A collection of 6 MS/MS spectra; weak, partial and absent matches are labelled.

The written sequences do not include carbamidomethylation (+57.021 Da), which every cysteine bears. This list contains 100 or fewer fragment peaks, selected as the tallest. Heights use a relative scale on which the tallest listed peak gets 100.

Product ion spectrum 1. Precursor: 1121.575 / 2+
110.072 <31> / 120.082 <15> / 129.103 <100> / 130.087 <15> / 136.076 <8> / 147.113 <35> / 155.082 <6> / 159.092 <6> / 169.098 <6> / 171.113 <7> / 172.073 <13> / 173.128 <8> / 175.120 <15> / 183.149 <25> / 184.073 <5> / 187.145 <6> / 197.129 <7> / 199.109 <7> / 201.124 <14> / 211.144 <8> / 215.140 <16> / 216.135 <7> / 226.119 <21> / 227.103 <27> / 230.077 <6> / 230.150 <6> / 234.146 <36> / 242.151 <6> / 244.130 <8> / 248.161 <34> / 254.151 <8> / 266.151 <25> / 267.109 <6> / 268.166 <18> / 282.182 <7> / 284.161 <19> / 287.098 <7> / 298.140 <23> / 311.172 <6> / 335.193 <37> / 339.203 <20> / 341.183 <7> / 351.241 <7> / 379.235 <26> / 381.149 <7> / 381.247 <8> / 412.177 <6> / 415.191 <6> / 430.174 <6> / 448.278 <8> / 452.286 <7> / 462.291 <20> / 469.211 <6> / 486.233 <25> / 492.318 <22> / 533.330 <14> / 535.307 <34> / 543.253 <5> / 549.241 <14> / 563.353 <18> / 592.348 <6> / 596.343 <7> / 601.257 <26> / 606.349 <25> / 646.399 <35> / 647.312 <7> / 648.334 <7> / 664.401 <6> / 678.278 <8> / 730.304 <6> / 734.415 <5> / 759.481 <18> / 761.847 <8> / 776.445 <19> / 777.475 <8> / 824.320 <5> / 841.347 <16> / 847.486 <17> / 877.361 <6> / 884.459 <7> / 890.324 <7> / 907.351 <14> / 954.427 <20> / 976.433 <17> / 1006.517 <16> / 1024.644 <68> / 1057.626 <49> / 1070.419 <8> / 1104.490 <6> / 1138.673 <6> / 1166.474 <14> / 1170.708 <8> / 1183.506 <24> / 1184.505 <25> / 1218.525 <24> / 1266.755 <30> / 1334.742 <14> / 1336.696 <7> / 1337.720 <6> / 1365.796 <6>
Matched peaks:
147.113,y1
234.146,y2
335.193,y3
448.278,y4
535.307,y5
606.349,y6
776.445,y8
847.486,y9
1057.626,y11
1170.708,y12
230.077,b2
907.351,b8
1070.419,b9
1183.506,b10
129.103,y1-18
130.087,y1-17
216.135,y2-18
884.459,y17-17^2
890.324,b8-17
1166.474,b10-17
242.151,int. IAG
282.182,int. PIA
298.140,int. PEA
339.203,int. PIAG
381.149,int. NHE
430.174,int. HEY
452.286,int. PIAGL
543.253,int. HEYL
549.241,int. PEANH
110.072,immonium H
136.076,immonium Y
1184.505,b10 iso1
Ranked matches:
1) NDPEANHEYLPIAGLASLTSK selected as M+2 - near certain
Cleavages seen: 12 of 20
Precursor neutral mass: 2241.135 Da (M+2 peak)

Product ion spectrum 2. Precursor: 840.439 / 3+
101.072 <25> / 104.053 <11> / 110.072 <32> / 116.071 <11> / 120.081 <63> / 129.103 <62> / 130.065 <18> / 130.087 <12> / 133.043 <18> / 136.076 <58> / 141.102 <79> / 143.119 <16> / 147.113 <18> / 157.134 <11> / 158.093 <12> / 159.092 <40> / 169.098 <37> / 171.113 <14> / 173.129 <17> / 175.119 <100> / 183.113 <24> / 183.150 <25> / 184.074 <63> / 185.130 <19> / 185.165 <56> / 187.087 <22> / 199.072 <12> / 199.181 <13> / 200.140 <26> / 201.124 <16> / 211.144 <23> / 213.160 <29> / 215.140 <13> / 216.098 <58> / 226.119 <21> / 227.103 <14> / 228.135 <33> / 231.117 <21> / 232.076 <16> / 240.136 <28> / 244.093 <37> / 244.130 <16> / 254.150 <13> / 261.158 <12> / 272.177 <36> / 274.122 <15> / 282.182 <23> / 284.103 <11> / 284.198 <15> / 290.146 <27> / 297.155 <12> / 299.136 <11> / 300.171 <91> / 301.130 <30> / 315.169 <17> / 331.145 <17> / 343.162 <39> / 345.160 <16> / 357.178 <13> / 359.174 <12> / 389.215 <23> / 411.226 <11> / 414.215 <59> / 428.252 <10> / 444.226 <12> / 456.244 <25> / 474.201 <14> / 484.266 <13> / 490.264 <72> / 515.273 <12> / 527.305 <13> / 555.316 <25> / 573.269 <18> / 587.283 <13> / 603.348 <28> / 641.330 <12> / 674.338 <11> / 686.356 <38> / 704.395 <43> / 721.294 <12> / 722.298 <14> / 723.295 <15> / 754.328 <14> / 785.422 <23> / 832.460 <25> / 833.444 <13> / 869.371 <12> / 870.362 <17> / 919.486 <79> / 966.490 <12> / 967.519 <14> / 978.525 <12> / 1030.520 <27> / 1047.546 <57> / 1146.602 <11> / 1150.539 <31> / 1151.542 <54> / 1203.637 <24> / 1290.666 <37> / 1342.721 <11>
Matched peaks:
175.119,y1
290.146,y2
389.215,y3
490.264,y4
603.348,y5
704.395,y6
832.460,y7
919.486,y8
1047.546,y9
1146.602,y10
1203.637,y11
1290.666,y12
213.160,b2
456.244,b5
555.316,b6
686.356,b7
785.422,b8
158.093,y1-17
1030.520,y9-17
515.273,y9-18^2
185.165,a2
428.252,a5
226.119,int. VSG-18
228.135,int. GAV
244.093,int. DGA
244.130,int. VSG
297.155,int. VQS-18
315.169,int. VQS
331.145,int. CAV
343.162,int. DGAV
345.160,int. LCA
357.178,int. LDGA
359.174,int. GAVM
444.226,int. VLCA
101.072,immonium Q
104.053,immonium M
133.043,immonium C(cam)
Ranked matches:
1) VLDGAVMVLCAVSGVQSQTITVDR selected as M+1 - near certain
Cleavages seen: 17 of 23
Precursor neutral mass: 2518.295 Da (M+1 peak)

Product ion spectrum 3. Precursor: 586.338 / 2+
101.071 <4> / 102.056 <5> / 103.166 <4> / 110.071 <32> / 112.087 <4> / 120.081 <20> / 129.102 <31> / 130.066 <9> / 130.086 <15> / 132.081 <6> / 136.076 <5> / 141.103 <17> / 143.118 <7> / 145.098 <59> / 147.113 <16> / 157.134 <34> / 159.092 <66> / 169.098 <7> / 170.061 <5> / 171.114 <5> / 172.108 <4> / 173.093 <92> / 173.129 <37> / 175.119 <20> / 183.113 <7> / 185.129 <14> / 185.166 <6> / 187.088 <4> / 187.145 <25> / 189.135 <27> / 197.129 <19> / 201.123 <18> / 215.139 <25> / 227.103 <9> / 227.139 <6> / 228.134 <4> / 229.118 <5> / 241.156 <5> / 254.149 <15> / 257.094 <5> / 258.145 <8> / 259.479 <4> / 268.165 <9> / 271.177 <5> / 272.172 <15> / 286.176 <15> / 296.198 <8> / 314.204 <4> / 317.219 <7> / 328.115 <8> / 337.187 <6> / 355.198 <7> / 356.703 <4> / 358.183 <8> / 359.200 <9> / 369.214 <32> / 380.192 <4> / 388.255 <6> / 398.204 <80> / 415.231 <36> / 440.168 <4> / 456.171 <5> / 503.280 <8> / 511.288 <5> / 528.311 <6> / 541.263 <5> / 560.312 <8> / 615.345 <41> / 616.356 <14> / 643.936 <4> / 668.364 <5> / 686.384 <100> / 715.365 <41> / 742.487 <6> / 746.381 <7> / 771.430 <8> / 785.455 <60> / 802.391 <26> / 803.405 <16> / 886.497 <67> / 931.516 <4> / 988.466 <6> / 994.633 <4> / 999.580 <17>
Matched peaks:
175.119,y1
415.231,y3
528.311,y4
615.345,y5
686.384,y6
785.455,y7
886.497,y8
999.580,y9
173.093,b2
286.176,b3
398.204,y3-17
511.288,y4-17
668.364,y6-18
268.165,b3-18
369.214,b4-18
145.098,a2
143.118,int. VA-28
157.134,int. AL-28
171.114,int. VA
173.129,int. TV-28
183.113,int. TV-18
185.129,int. AL
187.145,int. LT-28
197.129,int. LT-18
201.123,int. TV
215.139,int. LT
258.145,int. VAS
112.087,immonium R-17
Ranked matches:
1) TALTVASIPE[+14.0157]R - likely
2) TALTVASIPER[+14.0157] - long shot
Same sequence; the site is what is uncertain.
Precursor neutral mass: 1170.661 Da

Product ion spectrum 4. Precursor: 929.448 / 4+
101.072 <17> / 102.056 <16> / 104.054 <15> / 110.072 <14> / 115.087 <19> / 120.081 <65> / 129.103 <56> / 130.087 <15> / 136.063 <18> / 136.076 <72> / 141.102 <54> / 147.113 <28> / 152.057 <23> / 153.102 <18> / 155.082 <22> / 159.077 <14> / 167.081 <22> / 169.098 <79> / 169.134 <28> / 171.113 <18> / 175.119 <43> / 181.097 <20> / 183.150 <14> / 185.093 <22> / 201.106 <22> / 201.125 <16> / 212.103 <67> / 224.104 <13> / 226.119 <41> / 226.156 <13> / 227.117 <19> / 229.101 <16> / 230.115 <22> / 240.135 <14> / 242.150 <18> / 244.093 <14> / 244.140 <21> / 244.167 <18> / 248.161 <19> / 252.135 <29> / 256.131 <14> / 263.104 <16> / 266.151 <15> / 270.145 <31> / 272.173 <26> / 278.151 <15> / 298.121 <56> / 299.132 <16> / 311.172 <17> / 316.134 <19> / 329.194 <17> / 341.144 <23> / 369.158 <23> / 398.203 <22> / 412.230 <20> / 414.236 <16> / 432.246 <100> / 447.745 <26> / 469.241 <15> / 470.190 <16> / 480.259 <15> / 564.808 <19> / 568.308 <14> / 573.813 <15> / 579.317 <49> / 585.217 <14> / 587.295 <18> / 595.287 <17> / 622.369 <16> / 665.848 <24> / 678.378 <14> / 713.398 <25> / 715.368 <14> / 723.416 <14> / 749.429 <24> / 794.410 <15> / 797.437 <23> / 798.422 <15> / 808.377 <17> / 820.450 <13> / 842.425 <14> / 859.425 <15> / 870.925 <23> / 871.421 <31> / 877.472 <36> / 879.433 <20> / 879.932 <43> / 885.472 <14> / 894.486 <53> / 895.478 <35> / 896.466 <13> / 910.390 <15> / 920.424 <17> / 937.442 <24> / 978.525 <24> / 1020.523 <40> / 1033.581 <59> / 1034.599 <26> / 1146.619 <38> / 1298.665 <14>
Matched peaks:
147.113,y1
248.161,y2
432.246,y4
579.317,y5
678.378,y6
749.429,y7
820.450,y8
877.472,y9
978.525,y10
1146.619,y12
573.813,y12^2
244.140,b2
412.230,b4
622.369,b6
723.416,b7
129.103,y1-18
130.087,y1-17
414.236,y4-18
564.808,y12-18^2
896.466,y18-17^2
227.117,b2-17
1033.581,b10-98
212.103,int. ATG-18
230.115,int. ATG
240.135,int. APA
242.150,int. AAV
252.135,int. PAT-18
256.131,int. SAP
266.151,int. PAP
270.145,int. PAT
298.121,int. PMS-18
316.134,int. PMS
398.203,int. PATGA
469.241,int. PATGAA
101.072,immonium Q
104.054,immonium M
120.081,immonium F
136.076,immonium Y
Ranked matches:
1) SRPAPITIS[+79.9663]QPPT[+79.9663]PQSSLYPMSAPATGAAVFPSTK selected as M+1 - long shot
2) SRPAPITIS[+79.9663]QPPTPQSS[+79.9663]LYPMSAPATGAAVFPSTK selected as M+1 - long shot
3) SRPAPITIS[+79.9663]QPPTPQS[+79.9663]SLYPMSAPATGAAVFPSTK selected as M+1 - long shot
4) SRPAPITIS[+79.9663]QPPTPQSSLYPMS[+79.9663]APATGAAVFPSTK selected as M+1 - long shot
Same sequence; the site is what is uncertain.
Precursor neutral mass: 3713.763 Da (M+1 peak)

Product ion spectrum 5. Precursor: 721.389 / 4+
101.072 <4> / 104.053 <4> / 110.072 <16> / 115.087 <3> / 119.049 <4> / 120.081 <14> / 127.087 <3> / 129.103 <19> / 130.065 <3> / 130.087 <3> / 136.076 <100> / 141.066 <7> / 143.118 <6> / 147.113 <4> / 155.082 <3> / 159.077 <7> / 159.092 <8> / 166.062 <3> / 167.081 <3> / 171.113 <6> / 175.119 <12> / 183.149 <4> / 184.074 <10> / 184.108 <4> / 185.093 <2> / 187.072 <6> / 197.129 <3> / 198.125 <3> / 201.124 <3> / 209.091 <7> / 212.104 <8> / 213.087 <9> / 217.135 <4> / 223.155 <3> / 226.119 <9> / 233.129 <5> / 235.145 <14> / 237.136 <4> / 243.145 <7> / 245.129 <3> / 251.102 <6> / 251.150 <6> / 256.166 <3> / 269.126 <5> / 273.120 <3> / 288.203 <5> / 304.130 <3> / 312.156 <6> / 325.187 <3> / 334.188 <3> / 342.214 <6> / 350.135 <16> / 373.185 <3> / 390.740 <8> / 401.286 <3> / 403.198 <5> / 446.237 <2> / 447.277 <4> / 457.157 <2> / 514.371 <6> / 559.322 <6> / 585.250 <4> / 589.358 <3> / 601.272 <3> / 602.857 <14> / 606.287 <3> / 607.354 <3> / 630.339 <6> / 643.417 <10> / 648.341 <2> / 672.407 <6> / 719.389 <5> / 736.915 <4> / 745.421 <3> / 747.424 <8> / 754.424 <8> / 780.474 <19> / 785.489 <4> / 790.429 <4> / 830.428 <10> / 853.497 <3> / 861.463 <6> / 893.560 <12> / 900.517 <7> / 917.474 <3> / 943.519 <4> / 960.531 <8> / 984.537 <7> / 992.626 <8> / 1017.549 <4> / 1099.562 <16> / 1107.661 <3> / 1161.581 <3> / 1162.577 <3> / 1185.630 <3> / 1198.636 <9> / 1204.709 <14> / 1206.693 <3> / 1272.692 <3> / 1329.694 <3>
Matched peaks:
175.119,y1
288.203,y2
401.286,y3
514.371,y4
643.417,y5
780.474,y6
390.740,y6^2
893.560,y7
992.626,y8
1107.661,y9
1204.709,y10
602.857,y10^2
736.915,y13^2
754.424,y21^3
187.072,b2
350.135,b3
159.077,a2
127.087,int. GP-28
143.118,int. AV-28
155.082,int. GP
171.113,int. AV
184.108,int. PN-28
185.093,int. PD-28
197.129,int. PV
212.104,int. PN
213.087,int. PD
223.155,int. HL-28
237.136,int. VH
251.150,int. HL
256.166,int. LAA
269.126,int. GPN
273.120,int. GNT
312.156,int. PDV
325.187,int. AVGP
334.188,int. PVH
110.072,immonium H
136.076,immonium Y
Ranked matches:
1) ADYVGNTPVHLAAVGPNPDVLHELLIR selected as M+2 - likely
2) ADYVGN[+0.9840]TPVHLAAVGPNPDVLHELLIR selected as M+1 - long shot
The extra dalton could be deamidation or an isotope peak.
Precursor neutral mass: 2881.527 Da (M+2 peak)

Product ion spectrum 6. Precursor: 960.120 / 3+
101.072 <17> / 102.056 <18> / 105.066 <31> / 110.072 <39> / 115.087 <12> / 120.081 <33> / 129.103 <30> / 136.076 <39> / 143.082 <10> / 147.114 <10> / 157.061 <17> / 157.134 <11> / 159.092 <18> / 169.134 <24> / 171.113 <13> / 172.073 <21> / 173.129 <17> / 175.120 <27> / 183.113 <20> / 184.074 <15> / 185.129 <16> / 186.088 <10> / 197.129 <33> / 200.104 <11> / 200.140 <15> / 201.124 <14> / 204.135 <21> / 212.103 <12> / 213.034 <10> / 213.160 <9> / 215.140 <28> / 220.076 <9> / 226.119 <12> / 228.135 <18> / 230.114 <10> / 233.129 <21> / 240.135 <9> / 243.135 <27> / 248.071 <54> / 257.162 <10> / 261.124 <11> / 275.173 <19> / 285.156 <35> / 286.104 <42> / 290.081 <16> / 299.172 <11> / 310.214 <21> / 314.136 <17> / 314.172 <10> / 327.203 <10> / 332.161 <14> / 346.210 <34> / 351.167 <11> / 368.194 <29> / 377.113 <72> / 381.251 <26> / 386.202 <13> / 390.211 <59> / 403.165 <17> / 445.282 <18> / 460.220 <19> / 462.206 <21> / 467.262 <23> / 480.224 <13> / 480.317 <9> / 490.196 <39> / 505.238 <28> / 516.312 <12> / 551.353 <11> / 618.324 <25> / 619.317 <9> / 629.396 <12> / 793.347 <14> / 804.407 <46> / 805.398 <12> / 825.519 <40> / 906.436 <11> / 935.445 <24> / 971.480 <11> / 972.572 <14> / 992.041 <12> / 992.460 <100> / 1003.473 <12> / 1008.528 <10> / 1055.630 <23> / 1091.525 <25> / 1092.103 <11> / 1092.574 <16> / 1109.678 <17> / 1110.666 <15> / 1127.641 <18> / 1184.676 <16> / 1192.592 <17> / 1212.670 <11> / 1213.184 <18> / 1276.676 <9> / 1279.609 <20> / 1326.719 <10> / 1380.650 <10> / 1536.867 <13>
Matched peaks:
175.120,y1
390.211,y4
505.238,y5
618.324,y6
804.407,y7
935.445,y8
992.460,y9
1091.525,y10
1192.592,y11
1279.609,y12
1380.650,y13
172.073,b2
285.156,b3
386.202,b4
368.194,b4-18
467.262,b5-18
1003.473,b10-18
257.162,a3
101.072,immonium Q
136.076,immonium Y
159.092,immonium W
Ranked matches:
1) NGLTVASQYSP[+15.9949]YAQTSTVGMWIDAGSR selected as M+2 - very likely
Cleavages seen: 14 of 26
Precursor neutral mass: 2877.338 Da (M+2 peak)

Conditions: The sample was obtained from Neurospora crassa. Enzyme: trypsin. Acquisition instrument: Q Exactive.